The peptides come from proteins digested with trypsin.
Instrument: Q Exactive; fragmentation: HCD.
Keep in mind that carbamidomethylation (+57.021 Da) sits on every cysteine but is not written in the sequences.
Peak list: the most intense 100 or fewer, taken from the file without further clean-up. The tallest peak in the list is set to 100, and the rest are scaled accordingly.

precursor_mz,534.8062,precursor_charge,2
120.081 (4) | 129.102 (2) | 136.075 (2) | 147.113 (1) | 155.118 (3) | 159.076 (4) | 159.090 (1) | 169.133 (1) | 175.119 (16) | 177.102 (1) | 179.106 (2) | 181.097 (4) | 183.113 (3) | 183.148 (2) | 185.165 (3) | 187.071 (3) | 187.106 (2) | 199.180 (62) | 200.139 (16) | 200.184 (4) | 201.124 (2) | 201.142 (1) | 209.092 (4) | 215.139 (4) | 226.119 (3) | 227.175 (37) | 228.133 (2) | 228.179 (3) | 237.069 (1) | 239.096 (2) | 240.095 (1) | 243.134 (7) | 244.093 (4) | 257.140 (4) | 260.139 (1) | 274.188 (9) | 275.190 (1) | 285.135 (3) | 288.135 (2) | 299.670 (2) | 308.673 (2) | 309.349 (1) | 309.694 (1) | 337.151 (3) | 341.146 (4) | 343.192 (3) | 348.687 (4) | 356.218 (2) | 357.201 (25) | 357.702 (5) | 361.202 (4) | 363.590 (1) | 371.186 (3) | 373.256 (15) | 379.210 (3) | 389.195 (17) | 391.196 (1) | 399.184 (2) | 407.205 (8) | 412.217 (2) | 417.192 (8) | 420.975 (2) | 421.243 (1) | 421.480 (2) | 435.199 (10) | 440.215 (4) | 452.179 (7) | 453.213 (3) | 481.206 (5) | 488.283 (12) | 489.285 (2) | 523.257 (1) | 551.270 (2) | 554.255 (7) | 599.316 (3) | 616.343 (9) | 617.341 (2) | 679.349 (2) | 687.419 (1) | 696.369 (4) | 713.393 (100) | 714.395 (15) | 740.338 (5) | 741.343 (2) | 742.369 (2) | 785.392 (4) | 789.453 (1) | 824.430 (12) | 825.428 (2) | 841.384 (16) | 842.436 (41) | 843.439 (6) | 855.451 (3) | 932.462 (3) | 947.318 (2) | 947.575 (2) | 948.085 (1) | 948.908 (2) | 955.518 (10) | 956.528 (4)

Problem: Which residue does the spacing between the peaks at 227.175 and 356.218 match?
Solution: Spacing 129.043 -> glutamate (E), residue mass 129.043.

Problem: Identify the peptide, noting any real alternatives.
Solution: ILEPQDVVR
Conf.: 99%

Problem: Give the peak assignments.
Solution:
- 175.119: y1
- 199.180: a2
- 200.184: a2 isotope
- 215.139: internal LE-CO
- 226.119: internal PQ
- 227.175: b2
- 228.179: b2 isotope
- 243.134: internal LE
- 244.093: internal QD
- 274.188: y2
- 275.190: y2 isotope
- 299.670: y5-H2O++
- 308.673: y5++
- 341.146: internal PQD
- 348.687: y6-NH3++
- 356.218: b3
- 357.201: y6++
- 357.702: y6++ isotope
- 373.256: y3
- 440.215: internal PQDV
- 488.283: y4
- 489.285: y4 isotope
- 599.316: y5-NH3
- 616.343: y5
- 617.341: y5 isotope
- 713.393: y6
- 714.395: y6 isotope
- 824.430: y7-H2O
- 825.428: y7-H2O isotope
- 842.436: y7
- 843.439: y7 isotope
- 955.518: y8
- 956.528: y8 isotope

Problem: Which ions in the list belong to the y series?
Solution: y1, y2, y3, y4, y5, y6, y7 and y8.

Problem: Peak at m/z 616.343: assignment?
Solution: The ion at m/z 616.343 is y5, corresponding to the last 5 residues (QDVVR), charge 1+.

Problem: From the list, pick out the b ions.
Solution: b2 and b3.

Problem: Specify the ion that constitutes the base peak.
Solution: Assignment for m/z 713.393: y6, i.e. the last 6 residues (PQDVVR), charge 1+.